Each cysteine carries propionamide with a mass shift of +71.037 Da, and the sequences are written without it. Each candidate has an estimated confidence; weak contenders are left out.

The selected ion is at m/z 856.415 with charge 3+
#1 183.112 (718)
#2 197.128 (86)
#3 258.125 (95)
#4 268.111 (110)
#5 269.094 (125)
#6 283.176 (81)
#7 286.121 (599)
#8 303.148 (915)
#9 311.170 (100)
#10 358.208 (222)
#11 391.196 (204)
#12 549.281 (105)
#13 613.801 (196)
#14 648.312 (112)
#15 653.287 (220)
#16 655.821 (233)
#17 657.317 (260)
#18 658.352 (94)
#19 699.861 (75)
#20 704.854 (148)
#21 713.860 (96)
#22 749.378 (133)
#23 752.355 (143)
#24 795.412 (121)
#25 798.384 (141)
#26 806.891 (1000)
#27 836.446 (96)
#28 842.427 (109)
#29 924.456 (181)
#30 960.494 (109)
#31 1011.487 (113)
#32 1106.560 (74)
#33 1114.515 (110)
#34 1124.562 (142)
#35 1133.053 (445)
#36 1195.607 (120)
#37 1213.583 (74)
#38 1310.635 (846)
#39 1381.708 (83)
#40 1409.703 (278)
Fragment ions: 1133.053 -> y20++ | 303.148 -> b2 | 960.494 -> b8 | 549.281 -> b9++ | 613.801 -> b10++ | 657.317 -> b11++ | 713.860 -> b12++ | 749.378 -> b13++ | 286.121 -> b2-NH3 | 648.312 -> b11-H2O++ | 704.854 -> b12-H2O++ | 311.170 -> int(PVN) | 658.352 -> int(PVNTFV)
Top candidate: CKPVNTFVHESLADVQAVCSQK with a sodium ion in place of a proton (+21.982 Da); the site is not settled
Assignment confidence: 40%
Also possible: none in contention

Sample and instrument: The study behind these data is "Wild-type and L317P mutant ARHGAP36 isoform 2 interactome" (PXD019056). The material is from Mus musculus. The sample: strain: NIH-3T3; material: fibroblast cells; treatment: retroviral transduction of ARHGAP36-LAP; time: 24 hours after transduction; medium: DMEM with 10% calf serum; extract: LAP tandem affinity purification (anti-GFP and S-protein beads), on-bead digest. The protein sample was treated with trypsin for digestion.